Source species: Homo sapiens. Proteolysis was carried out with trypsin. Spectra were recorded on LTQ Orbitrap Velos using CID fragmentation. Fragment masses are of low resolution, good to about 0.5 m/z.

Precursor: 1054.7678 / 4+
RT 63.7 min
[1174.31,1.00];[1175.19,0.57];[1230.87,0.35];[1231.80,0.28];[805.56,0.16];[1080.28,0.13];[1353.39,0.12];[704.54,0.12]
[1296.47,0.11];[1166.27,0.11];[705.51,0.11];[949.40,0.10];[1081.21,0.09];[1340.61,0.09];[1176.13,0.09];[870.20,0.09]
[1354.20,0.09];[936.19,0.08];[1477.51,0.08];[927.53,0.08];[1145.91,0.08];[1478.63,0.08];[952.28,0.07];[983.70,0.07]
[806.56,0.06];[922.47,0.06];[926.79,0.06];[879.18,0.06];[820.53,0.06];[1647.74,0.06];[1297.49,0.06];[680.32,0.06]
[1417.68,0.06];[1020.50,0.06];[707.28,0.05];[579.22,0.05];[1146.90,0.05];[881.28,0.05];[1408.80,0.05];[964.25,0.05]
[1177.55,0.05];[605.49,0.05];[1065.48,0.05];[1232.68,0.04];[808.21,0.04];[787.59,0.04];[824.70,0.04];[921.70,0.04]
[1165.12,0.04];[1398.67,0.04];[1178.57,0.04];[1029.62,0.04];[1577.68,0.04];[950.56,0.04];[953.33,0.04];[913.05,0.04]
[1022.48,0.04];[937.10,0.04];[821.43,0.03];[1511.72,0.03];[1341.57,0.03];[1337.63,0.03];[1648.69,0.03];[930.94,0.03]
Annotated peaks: y6 820.53; y7 949.40; y9 1177.55; y10 1340.61; y11 1477.51; y13 1647.74; y20^2+ 1174.31; y21^2+ 1230.87; y22^2+ 1296.47; y23^2+ 1353.39; b5 605.49; b6 704.54; b7 805.56; b14 1511.72; b7-H2O 787.59; y18^2+ or b20^2+ 1080.28; b7 iso1 806.56; y6 iso1 821.43; y7 iso1 950.56; y9 iso1 1178.57; y10 iso1 1341.57; y11 iso1 1478.63
Match: LKHLIVTPSGC[+47.9847]GEQNMIGMTPTVIAVHYLDETEQWEK
Assignment confidence: 80%